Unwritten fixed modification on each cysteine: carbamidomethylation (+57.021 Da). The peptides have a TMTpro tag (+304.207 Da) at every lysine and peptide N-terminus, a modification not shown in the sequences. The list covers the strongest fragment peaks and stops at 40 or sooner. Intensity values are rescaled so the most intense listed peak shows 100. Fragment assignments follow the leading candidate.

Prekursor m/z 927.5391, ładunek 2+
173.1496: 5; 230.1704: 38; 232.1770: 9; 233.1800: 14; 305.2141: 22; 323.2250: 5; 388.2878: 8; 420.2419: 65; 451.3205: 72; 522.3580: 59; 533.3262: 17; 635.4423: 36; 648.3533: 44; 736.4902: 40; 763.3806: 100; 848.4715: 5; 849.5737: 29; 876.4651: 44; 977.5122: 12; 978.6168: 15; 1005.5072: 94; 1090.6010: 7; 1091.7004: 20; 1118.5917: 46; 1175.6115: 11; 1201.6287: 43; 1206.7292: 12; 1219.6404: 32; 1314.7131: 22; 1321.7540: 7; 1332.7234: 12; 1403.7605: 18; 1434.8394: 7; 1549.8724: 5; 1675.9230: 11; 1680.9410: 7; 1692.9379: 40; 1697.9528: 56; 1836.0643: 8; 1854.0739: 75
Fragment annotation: 305.2141 intact tag; 420.2419 b1; 451.3205 y1; 522.3580 y2; 533.3262 b2; 635.4423 y3; 648.3533 b3; 736.4902 y4; 763.3806 b4; 848.4715 a5; 849.5737 y5; 876.4651 b5; 977.5122 a6; 978.6168 y6; 1005.5072 b6; 1090.6010 a7; 1091.7004 y7; 1118.5917 b7; 1201.6287 b8-H2O; 1206.7292 y8; 1219.6404 b8; 1314.7131 b9-H2O; 1321.7540 y9; 1332.7234 b9; 1403.7605 b10; 1434.8394 y10; 1854.0739 precursor
Peptide: DIDDLELTLAK 0.99
Chemical formula: C70[13C]14H142N14[15N]4O27 | Theoretical neutral mass: 1853.0643 Da | Mass error: -0.3 ppm | Matched intensity: 81% | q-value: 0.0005 | Neutral mass: 1853.064 Da | Order not shown by the fragments: none

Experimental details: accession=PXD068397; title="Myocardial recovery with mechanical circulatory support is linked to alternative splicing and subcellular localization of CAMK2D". The analysed material came from Homo sapiens. Cleavage enzyme: trypsin. Spectra from Q Exactive HF-X. Note that fragments of known charge are reported as if singly charged.